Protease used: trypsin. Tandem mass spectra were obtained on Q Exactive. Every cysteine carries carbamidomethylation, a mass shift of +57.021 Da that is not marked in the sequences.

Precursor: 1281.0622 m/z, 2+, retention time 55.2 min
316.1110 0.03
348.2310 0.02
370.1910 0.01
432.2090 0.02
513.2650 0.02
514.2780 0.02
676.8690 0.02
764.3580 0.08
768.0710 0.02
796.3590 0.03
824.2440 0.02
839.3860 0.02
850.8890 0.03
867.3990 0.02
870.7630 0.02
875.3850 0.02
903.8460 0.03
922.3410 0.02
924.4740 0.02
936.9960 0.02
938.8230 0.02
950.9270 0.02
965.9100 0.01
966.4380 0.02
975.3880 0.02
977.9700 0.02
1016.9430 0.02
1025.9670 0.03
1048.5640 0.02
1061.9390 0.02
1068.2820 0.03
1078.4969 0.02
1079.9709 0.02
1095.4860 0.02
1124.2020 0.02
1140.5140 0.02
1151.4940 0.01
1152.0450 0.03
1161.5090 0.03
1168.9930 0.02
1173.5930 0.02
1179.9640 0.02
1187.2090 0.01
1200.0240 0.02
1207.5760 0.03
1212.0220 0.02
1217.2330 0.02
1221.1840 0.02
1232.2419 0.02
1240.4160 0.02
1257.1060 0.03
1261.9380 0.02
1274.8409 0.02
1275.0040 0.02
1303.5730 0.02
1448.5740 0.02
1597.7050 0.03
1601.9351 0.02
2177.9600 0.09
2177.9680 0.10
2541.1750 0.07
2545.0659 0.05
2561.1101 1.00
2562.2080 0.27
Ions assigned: 764.3580 = y6, 839.3860 = a8, 867.3990 = b8, 875.3850 = y7-NH3, 966.4380 = b9, 1095.4860 = b10, 1151.4940 = y10, 2561.1101 = prec
Call: GFYPSDISVEWESN[+0.9840]GQPENNYK (55%)